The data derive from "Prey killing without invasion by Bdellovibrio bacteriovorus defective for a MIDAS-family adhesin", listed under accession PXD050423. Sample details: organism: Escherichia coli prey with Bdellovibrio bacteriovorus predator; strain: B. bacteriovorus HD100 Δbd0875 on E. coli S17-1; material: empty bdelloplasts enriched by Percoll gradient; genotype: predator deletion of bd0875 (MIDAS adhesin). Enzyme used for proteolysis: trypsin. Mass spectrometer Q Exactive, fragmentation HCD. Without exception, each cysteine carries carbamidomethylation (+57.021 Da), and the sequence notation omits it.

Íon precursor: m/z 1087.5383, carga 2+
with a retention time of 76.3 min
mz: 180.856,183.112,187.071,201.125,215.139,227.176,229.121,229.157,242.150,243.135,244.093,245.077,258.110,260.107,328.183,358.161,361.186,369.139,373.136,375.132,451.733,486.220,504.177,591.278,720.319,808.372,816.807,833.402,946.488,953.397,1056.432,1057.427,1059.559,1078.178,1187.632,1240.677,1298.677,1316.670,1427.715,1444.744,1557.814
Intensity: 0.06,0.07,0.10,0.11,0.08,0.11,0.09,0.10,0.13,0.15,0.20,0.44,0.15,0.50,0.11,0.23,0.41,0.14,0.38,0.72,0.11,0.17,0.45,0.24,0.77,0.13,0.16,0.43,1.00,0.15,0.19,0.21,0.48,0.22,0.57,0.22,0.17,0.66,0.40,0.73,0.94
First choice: MQDEILQEQILIETEGER
Match confidence: almost certain, 99%
Chemical formula: C91H152N24O35S; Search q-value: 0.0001; Order taken from the database: M1-Q2, T14-E15, G16-R18
Annotation:
187.071	internal-EG
215.139	internal-EI-CO
227.176	internal-IL
242.150	internal-LQ
243.135	internal-EI
244.093	internal-QD
245.077	internal-DE
258.110	internal-QE
260.107	b(2)
358.161	internal-DEI
361.186	y(3)
373.136	internal-QDE
375.132	b(3)
486.220	internal-QDEI
504.177	b(4)
591.278	y(5)
720.319	y(6)
833.402	y(7)
946.488	y(8)
1059.559	y(9)
1187.632	y(10)
1298.677	y(11)-H2O
1316.670	y(11)
1427.715	y(12)-NH3
1444.744	y(12)
1557.814	y(13)